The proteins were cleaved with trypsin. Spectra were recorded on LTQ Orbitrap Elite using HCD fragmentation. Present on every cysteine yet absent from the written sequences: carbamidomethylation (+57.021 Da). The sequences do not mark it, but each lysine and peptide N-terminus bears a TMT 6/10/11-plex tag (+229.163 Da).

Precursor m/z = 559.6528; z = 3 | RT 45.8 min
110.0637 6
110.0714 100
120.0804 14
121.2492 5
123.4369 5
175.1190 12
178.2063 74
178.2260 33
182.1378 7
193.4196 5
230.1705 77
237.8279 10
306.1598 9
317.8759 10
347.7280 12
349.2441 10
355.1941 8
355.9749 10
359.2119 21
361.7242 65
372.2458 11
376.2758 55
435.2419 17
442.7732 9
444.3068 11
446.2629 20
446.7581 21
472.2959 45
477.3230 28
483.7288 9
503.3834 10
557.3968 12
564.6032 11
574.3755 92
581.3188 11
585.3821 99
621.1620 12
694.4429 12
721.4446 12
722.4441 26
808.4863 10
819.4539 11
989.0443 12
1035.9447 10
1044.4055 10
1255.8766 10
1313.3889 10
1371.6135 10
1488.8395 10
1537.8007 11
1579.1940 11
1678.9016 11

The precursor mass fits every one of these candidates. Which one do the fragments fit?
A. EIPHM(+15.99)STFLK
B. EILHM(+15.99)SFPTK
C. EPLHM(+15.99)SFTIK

B; EILHM(+15.99)SFPTK.

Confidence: very high
Fragment ions: 110.0714 -> imm. H, 120.0804 -> imm. F, 230.1705 -> cleaved tag, 359.2119 -> b1, 361.7242 -> b4²⁺, 376.2758 -> y1, 435.2419 -> b5²⁺, 444.3068 -> a2, 472.2959 -> b2, 477.3230 -> y2, 574.3755 -> y3, 585.3821 -> b3, 694.4429 -> a4, 721.4446 -> y4, 722.4441 -> b4